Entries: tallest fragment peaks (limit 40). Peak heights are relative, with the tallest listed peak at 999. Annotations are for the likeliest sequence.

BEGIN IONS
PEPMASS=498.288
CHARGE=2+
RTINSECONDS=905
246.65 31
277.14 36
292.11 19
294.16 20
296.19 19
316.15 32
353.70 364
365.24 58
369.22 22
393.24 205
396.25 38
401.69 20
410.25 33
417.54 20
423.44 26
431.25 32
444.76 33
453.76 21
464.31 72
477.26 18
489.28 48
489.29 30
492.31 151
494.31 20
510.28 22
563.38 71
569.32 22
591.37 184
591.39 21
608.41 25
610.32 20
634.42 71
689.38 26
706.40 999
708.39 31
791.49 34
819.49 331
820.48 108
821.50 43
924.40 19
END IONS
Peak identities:
294.16 b2 +RH
393.24 b3 +V
492.31 b4 +V
246.65 b4^2+
591.37 b5 +V
296.19 b5^2+
706.40 b6 +D
353.70 b6^2+
819.49 b7 +L
410.25 b7^2+
453.76 b8^2+ +S
277.14 b2-17
689.38 b6-17
444.76 b8-18^2+
365.24 a3
464.31 a4
791.49 a7
489.28 prec-18^2+
316.15 internal DLS
Candidate: RHVVVDLSA
Match probability: 0.99
Other contenders: -
Mods: none
Theoretical neutral mass: 994.5560 Da
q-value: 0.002
From protein: Leucine-rich repeat LGI family member 3 (Lgi3, Q8K406)
Taxon: Mus musculus
Order taken from the database: R1-H2

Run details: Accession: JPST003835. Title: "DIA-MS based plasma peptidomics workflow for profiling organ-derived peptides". Origin (species): Mus musculus. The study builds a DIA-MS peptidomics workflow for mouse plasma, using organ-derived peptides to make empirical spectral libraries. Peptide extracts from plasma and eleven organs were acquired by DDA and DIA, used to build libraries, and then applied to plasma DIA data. Sample conditions: material: cerebellum; extract: endogenous peptide extract. Note that the peptides were measured with no protease digestion. The instrument was timsTOF HT.